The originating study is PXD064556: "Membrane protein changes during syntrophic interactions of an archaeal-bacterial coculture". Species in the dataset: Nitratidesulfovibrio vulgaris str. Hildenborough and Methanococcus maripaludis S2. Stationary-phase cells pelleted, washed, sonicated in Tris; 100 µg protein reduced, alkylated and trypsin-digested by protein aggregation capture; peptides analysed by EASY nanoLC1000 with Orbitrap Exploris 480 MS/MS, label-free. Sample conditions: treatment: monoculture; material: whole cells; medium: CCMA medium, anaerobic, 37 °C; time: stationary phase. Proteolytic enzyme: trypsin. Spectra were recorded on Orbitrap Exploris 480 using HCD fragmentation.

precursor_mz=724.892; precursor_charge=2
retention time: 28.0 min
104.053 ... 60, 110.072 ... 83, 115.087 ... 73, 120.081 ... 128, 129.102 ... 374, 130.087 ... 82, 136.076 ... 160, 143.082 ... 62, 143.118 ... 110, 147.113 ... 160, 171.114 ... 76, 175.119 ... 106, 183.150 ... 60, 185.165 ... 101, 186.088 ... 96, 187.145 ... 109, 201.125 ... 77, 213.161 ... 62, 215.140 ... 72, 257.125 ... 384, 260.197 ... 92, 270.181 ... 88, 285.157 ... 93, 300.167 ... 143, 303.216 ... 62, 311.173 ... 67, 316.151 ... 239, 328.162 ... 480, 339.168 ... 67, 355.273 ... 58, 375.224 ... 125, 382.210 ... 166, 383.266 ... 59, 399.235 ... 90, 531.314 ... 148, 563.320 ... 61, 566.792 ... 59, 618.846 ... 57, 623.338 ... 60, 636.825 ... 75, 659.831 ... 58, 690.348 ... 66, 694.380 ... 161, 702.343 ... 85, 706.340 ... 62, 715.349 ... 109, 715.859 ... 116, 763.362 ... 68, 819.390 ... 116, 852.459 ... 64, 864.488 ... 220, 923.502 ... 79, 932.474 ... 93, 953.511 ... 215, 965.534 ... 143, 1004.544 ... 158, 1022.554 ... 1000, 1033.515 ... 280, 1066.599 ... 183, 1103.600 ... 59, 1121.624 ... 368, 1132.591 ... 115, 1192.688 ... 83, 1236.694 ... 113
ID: AANAVGTGLYGVDLK [0.99]
Formula: C64H105N17O21
Calculated monoisotopic mass: 1447.7671 Da
Matched intensity: 55%
Backbone bonds with an ion: 11 of 14
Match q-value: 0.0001
Source protein: Putative SSU ribosomal protein S6 modification protein (rimK, Q6M036)
Organism: Methanococcus maripaludis
Order taken from the database: G8-L9, G11-V12
Peak assignments: 1022.554 -> y10+ | 328.162 -> b4+ | 257.125 -> b3+ | 129.102 -> y1-H2O+ | 1121.624 -> y11+ | 864.488 -> y8+ | 694.380 -> y6+ | 147.113 -> y1+ | 136.076 -> imm(Y) | 1004.544 -> y10-H2O+ | 531.314 -> y5+ | 965.534 -> y9+ | 300.167 -> a4+ | 375.224 -> y3+ | 143.118 -> int AV-CO | 186.088 -> int AN | 285.157 -> int NAV | 260.197 -> y2+ | 130.087 -> y1-NH3+ | 171.114 -> int AV | 115.087 -> a2+ | 143.082 -> b2+ | 1103.600 -> y11-H2O+